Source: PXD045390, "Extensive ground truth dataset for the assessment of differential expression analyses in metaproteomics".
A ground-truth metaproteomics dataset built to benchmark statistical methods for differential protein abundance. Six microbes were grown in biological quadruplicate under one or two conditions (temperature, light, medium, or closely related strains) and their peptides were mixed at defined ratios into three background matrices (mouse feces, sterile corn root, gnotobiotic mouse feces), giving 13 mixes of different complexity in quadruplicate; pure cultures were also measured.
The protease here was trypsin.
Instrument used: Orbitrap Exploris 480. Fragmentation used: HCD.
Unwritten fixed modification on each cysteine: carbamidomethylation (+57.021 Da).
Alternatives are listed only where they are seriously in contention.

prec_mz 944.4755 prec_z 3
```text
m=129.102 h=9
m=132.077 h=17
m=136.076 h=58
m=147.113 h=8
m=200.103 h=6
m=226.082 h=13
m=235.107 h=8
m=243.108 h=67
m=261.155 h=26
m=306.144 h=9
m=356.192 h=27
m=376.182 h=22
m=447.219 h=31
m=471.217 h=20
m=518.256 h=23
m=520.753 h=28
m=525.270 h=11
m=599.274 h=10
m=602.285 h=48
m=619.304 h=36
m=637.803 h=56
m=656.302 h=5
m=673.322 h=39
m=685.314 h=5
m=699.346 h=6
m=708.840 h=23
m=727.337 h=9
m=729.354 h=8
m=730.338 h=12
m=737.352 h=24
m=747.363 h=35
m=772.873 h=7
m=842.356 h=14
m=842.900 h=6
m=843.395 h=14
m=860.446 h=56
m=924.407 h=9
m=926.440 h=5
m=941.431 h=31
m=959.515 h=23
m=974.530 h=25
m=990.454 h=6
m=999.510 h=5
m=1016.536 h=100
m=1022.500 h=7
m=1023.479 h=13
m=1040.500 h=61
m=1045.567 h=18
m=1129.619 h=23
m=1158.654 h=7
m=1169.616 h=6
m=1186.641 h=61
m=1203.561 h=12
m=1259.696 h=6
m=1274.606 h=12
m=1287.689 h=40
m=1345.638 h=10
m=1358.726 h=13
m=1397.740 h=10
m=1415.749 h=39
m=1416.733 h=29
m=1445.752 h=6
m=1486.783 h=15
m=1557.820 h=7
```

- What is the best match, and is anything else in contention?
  {"NQIDQGADVVYAAAGATGLGVLQTAADNK": "confident"}

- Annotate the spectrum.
  147.11 = y(1), 261.16 = y(2), 376.18 = y(3), 447.22 = y(4), 518.26 = y(5), 619.30 = y(6), 747.36 = y(7), 860.45 = y(8), 959.52 = y(9), 1016.54 = y(10), 1129.62 = y(11), 1186.64 = y(12), 1287.69 = y(13), 1358.73 = y(14), 1415.75 = y(15), 1486.78 = y(16), 1557.82 = y(17), 243.11 = b(2), 356.19 = b(3), 471.22 = b(4), 599.27 = b(5), 656.30 = b(6), 727.34 = b(7), 842.36 = b(8), 941.43 = b(9), 1040.50 = b(10), 1203.56 = b(11), 1274.61 = b(12), 1345.64 = b(13), 129.10 = y(1)-H2O, 729.35 = y(7)-H2O, 730.34 = y(7)-NH3, 999.51 = y(10)-NH3, 1169.62 = y(12)-NH3, 1397.74 = y(15)-H2O, 226.08 = b(2)-NH3, 924.41 = b(9)-NH3, 1023.48 = b(10)-NH3, 699.35 = a(7), 200.10 = AAG internal, 235.11 = YA internal, 306.14 = YAA internal, 136.08 = imm(Y)

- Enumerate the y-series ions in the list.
  y1, y2, y3, y4, y5, y6, y7, y8, y9, y10, y11, y12, y13, y14, y15, y16 and y17.

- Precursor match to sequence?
  The computed m/z is 944.4772; the error is therefore -1.8 ppm.

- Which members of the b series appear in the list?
  b2, b3, b4, b5, b6, b7, b8, b9, b10, b11, b12 and b13.

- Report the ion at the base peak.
  Identity of m/z 1016.536: y(10) - the last 10 residues (GVLQTAADNK), charge 1+.